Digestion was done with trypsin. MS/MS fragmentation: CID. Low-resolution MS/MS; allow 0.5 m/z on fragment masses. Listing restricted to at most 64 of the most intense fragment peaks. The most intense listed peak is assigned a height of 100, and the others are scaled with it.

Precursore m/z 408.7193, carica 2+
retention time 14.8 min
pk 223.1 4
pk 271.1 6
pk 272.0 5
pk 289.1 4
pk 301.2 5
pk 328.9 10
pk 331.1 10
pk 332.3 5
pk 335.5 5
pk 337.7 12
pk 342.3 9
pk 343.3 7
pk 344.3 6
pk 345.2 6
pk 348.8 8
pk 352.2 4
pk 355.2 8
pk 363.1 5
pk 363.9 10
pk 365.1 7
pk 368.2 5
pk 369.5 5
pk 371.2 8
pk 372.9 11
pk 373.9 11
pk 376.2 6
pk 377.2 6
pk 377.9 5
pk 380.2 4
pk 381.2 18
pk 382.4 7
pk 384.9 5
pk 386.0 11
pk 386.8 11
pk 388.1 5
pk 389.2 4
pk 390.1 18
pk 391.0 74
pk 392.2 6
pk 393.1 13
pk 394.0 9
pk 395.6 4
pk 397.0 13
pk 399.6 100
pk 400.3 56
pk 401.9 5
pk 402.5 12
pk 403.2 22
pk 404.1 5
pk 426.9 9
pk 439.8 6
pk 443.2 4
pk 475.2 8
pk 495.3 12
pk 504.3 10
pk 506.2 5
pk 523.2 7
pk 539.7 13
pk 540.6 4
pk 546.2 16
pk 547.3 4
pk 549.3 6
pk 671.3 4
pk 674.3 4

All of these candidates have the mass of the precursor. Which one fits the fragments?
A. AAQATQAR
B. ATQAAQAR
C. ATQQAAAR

A, sequence AAQATQAR. Matches among the b and y ions: 9 for A, 5 for B and 3 for C.

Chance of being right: 98%
Annotated peaks: 399.6 (precursor-18^2); 546.2 (y5); 337.7 (y6^2); 342.3 (b4); 475.2 (y4); 271.1 (b3); 674.3 (y6); 547.3 (y5 13C); 443.2 (b5)